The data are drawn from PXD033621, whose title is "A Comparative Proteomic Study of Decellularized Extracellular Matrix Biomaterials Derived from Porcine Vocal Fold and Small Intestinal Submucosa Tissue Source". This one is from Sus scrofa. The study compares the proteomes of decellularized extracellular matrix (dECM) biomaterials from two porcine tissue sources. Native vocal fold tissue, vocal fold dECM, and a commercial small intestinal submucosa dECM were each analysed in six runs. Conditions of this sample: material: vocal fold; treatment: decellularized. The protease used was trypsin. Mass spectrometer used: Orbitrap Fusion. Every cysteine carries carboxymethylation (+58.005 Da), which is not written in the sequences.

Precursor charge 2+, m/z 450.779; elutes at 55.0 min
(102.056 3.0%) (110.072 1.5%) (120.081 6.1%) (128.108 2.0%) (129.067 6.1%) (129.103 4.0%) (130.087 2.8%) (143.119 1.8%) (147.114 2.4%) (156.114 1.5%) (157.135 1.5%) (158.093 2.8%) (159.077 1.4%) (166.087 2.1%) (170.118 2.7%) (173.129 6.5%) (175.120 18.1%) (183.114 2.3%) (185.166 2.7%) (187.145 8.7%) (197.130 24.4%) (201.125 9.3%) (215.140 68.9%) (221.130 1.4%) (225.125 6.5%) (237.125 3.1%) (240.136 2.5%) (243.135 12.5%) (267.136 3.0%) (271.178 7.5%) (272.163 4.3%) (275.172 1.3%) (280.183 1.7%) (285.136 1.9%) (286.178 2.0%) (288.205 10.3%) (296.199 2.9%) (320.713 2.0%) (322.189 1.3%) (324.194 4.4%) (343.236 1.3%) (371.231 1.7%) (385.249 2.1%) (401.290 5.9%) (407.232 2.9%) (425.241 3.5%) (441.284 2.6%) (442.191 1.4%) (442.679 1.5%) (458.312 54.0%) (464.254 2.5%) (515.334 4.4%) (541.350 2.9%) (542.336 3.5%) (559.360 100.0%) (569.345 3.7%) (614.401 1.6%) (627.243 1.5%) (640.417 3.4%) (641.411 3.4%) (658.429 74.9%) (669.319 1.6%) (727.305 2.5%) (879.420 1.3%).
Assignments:
102.06 a1
158.09 y1-NH3
159.08 int TG
173.13 int VT-CO
175.12 y1
183.11 int VT-H2O
201.13 int VT
215.14 a2
225.13 b2-H2O
243.14 b2
271.18 y2-NH3
272.16 int TGL
280.18 y5 2+
288.21 y2
320.71 y6-H2O 2+
324.19 b3-H2O
371.23 int IVTG
385.25 int TGLL
401.29 y3
425.24 b4-H2O
441.28 y4-NH3
458.31 y4
541.35 y5-H2O
542.34 y5-NH3
559.36 y5
640.42 y6-H2O
658.43 y6
Interpretation: EIVTGLLR
Assignment confidence: 0.99
Modified residues: none
Chemical formula: C40H73N11O12
Calculated monoisotopic mass: 899.5440 Da
Explained intensity: 78%
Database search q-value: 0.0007
Order not fixed by the main ion series: E1-I2